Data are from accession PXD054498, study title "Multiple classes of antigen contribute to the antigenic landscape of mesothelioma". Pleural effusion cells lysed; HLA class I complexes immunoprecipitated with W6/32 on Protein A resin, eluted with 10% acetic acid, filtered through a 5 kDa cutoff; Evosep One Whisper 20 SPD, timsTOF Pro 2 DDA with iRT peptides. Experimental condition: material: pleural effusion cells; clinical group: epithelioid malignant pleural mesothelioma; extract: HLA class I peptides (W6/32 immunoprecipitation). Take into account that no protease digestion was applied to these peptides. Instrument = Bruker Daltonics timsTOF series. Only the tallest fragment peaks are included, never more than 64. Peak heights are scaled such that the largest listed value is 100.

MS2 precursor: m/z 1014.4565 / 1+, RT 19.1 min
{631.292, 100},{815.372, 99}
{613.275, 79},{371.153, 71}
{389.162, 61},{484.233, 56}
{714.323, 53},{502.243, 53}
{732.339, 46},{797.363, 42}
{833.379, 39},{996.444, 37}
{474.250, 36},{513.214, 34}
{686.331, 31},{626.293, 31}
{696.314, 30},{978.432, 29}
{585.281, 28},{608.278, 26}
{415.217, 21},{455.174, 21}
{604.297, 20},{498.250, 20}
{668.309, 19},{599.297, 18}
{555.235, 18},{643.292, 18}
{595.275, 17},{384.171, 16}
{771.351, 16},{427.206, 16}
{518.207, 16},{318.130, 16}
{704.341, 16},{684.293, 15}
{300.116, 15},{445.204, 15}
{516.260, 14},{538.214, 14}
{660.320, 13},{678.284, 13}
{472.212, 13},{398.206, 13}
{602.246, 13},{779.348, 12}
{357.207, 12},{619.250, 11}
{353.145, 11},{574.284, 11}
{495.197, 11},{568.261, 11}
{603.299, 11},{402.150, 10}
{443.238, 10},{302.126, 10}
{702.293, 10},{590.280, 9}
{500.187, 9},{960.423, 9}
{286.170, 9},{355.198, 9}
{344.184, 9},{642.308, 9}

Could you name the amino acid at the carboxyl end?
The residue is tyrosine (Y).

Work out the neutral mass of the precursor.
In daltons, 1013.449, from (m/z − 1.00728) × 1.

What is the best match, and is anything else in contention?
1. SETALETTY (confidence 99%)

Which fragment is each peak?
286.170 is internal-TAL; 302.126 is internal-ETA; 318.130 is b3; 371.153 is b4-H2O; 384.171 is y3; 389.162 is b4; 415.217 is internal-ETAL; 474.250 is a5; 484.233 is b5-H2O; 495.197 is y4-H2O; 502.243 is b5; 513.214 is y4; 603.299 is a6; 608.278 is y5-H2O; 613.275 is b6-H2O; 626.293 is y5; 631.292 is b6; 704.341 is a7; 714.323 is b7-H2O; 732.339 is b7; 815.372 is b8-H2O; 833.379 is b8; 996.444 is precursor-H2O